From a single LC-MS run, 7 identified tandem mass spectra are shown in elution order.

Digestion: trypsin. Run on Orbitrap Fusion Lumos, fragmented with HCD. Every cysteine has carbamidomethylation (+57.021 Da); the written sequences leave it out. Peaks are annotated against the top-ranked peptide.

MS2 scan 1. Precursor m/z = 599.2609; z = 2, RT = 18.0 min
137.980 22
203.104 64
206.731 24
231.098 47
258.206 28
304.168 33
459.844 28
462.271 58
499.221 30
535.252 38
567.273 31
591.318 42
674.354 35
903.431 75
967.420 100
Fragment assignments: y4 (462.27); y5 +E (591.32); y8 +DNM(ox) (967.42); b2 +TE (231.10); a2 (203.10)
Best match: TEDNM(ox)ESISR
Confidence: 90%
Elemental formula: C45H76N14O22S; Neutral mass: 1196.507 Da

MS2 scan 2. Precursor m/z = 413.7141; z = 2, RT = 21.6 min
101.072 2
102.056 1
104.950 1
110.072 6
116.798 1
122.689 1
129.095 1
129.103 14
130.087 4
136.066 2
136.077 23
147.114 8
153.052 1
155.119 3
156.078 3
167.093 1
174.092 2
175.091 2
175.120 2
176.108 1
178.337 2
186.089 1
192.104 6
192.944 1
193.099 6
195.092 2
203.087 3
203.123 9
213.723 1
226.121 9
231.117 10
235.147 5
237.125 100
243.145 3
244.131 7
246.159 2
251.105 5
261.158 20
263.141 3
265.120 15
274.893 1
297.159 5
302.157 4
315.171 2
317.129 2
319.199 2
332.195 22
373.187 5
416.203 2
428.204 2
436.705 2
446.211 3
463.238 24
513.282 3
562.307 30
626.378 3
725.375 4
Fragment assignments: y1 +K (147.11); y2 +N (261.16); y3 +A (332.20); y4 +M (463.24); y5 +V (562.31); y6 +Y (725.38); b2 +TY (265.12); y1-18 (129.10); y1-17 (130.09); y2-18 (243.15); y2-17 (244.13); y3-17 (315.17); y4-17 (446.21); a2 (237.13); int MA-28 (175.09); int AN (186.09); int MA (203.09); int VM-28 (203.12); int VM (231.12); int YV-28 (235.15); int YV (263.14); int VMA (302.16); int MAN (317.13); immonium Y (136.08)
Best match: TYVMANK
Confidence: 99%
Elemental formula: C36H59N9O11S; Neutral mass: 825.414 Da

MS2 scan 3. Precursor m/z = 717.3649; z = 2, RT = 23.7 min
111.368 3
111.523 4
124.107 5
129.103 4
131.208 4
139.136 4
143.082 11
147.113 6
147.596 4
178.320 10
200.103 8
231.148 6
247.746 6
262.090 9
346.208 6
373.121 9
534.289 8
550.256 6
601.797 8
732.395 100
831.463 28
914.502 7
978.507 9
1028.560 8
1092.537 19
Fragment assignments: y1 +K (147.11); y4 +GAA (346.21); y6 +ST (534.29); y8 +PT (732.40); y9 +V (831.46); y10 +M(ox) (978.51); y11 +N (1092.54); b2 +AA (143.08); y1-18 (129.10); y10-64 (914.50); y12-18^2 (601.80); int AQ (200.10)
Best match: AAAQNM(ox)VPTSTGAAK
Confidence: 99%
Elemental formula: C58H100N18O22S; Neutral mass: 1432.715 Da

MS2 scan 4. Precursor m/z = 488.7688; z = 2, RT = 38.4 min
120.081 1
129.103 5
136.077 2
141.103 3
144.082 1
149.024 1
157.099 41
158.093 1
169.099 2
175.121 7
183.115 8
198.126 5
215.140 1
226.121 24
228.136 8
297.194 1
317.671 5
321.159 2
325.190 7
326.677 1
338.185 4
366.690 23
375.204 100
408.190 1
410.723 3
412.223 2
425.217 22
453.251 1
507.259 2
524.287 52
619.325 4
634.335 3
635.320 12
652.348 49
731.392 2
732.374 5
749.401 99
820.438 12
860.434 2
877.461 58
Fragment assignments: y1 +R (175.12); y2 +Y (338.19); y3 +S (425.22); y4 +V (524.29); y5 +Q (652.35); y5^2 (326.68); y6 +P (749.40); y6^2 (375.20); y7 +A (820.44); y7^2 (410.72); y8 +G (877.46); b2 +VG (157.10); b3 +A (228.14); b4 +P (325.19); b5 +Q (453.25); y1-17 (158.09); y2-17 (321.16); y3-17 (408.19); y4-17 (507.26); y5-18 (634.34); y5-17 (635.32); y5-18^2 (317.67); y6-18 (731.39); y6-17 (732.37); y6-17^2 (366.69); y8-17 (860.43); a2 (129.10); a4 (297.19); int AP-28 (141.10); int AP (169.10); int PQ-28 (198.13); int PQ (226.12); int PQVS (412.22); immonium Y (136.08)
Best match: VGAPQVSYR
Confidence: 99%
Elemental formula: C43H69N13O13; Neutral mass: 975.523 Da

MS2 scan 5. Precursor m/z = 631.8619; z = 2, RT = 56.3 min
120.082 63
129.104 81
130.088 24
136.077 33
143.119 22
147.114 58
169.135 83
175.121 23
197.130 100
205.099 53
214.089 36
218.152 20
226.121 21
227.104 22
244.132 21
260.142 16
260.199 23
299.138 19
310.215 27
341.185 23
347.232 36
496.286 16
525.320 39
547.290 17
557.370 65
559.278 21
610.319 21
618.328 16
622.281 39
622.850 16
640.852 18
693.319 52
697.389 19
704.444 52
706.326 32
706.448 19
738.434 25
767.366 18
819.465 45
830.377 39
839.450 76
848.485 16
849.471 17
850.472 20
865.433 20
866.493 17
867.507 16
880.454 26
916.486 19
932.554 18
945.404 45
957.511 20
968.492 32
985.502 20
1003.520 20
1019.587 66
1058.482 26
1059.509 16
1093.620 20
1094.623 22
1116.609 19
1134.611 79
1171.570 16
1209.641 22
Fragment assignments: y1 +K (147.11); y2 +L (260.20); y3 +S (347.23); y5 +PL (557.37); y6 +F (704.44); y7 +D (819.47); y8 +L (932.55); y9 +S (1019.59); y10 +D (1134.61); b2 +KD (244.13); b5 +SLD (559.28); b8 +FPL (916.49); b9 +S (1003.52); b10 +L (1116.61); y1-18 (129.10); y1-17 (130.09); b2-18 (226.12); b2-17 (227.10); b9-18 (985.50); parent-18^2 (622.85); immonium F (120.08)
Best match: KDSLDFPLSLK
Confidence: 99%
Elemental formula: C58H95N13O18; Neutral mass: 1261.709 Da

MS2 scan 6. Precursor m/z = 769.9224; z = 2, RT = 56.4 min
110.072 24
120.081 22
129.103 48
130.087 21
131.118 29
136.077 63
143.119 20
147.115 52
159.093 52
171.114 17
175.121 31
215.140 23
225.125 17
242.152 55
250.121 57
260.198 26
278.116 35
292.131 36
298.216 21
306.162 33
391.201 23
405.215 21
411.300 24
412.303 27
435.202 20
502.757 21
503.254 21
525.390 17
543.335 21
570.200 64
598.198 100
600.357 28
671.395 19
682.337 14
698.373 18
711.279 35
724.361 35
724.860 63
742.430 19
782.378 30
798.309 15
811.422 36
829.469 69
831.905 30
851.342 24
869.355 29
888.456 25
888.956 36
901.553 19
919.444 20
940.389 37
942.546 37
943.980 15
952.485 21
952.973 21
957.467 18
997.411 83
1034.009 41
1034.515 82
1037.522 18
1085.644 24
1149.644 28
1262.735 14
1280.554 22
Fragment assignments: y1 +K (147.12); b2 +NY (278.12); b3 +L (391.20); y1-18 (129.10); y1-17 (130.09); a2 (250.12); immonium Y (136.08)
Best match: NYLTM(ox)AVLDNLKK
Confidence: 90%
Elemental formula: C68H115N17O21S; Neutral mass: 1537.830 Da

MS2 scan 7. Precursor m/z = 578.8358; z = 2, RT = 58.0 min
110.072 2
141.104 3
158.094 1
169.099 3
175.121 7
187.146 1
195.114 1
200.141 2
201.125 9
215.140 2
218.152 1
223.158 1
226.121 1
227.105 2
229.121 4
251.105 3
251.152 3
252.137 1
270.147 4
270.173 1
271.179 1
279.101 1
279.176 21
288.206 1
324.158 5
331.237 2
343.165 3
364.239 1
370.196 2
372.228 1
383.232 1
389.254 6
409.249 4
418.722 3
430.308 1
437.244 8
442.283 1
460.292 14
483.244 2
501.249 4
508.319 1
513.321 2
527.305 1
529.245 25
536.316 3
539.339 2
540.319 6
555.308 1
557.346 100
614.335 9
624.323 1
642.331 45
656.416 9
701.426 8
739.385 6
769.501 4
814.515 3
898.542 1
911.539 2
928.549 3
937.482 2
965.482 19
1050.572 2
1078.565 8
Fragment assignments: y2 +AK (218.15); y3 +L (331.24); y4 +V (430.31); y7 +GDV (701.43); y8 +I (814.52); y9 +N (928.55); b2 +DL (229.12); b3 +N (343.17); y2-18 (200.14); a2 (201.13)
Best match: DLNIGDVVLAK
Confidence: 90%
Elemental formula: C51H89N13O17; Neutral mass: 1155.657 Da